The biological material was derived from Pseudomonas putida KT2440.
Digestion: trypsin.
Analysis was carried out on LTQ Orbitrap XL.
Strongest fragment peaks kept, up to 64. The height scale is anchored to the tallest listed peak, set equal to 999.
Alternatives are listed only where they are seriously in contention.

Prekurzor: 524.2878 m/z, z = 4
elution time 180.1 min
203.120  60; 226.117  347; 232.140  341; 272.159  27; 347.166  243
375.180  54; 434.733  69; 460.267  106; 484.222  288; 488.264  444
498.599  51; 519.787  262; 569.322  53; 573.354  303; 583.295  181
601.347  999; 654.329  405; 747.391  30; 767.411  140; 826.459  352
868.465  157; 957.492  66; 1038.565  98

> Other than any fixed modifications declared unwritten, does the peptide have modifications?
Yes. What should be reported: deamidation on N17.

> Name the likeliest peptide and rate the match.
RSMILPQMVGLTIAVHN(deam)GR
Conf.: very strong, 99%
Other possibilities: none in contention

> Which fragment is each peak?
int PQ = 226.12, y2 = 232.14, int GLT = 272.16, y3 = 347.17, b3 = 375.18, y8^2 = 434.73, a4 = 460.27, y4 = 484.22, b4 = 488.26, y14^3 = 498.60, y10^2 = 519.79, y11^2 = 569.32, a5 = 573.35, y5 = 583.30, b5 = 601.35, y6 = 654.33, y14^2 = 747.39, y7 = 767.41, b7 = 826.46, y8 = 868.47, b8 = 957.49, y10 = 1038.57

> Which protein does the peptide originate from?
Small ribosomal subunit protein uS19 (rpsS, Q88QN1), residues 37 to 55.

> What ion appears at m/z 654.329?
m/z 654.329 is labelled y6, which refers to the last 6 residues (AVHNGR), charge 1+.

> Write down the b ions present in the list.
b3, b4, b5, b7 and b8.

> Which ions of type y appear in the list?
y2, y3, y4, y5, y6, y7, y8, y10, y11 and y14.